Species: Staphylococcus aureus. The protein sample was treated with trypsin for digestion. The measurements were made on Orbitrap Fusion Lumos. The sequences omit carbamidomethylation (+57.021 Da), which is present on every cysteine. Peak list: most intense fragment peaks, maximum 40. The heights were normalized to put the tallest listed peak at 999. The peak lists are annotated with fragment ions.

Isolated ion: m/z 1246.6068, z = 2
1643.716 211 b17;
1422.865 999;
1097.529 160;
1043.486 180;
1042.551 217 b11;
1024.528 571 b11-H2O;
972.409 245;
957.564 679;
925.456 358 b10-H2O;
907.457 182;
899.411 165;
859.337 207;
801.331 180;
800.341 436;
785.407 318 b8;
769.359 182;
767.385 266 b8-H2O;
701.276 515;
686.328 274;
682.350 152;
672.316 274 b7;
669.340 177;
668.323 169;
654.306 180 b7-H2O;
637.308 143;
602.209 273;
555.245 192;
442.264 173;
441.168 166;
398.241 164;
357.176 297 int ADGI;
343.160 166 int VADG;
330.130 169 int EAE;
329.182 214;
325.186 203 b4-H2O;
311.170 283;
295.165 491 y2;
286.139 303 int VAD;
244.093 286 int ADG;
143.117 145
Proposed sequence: GVSVEAELGTVGGQEDDVVADGIIY
Confidence in the match: uncertain, 60%
Alternatives: none of these (uncertain, 40%)
Measured neutral mass: 2491.199 Da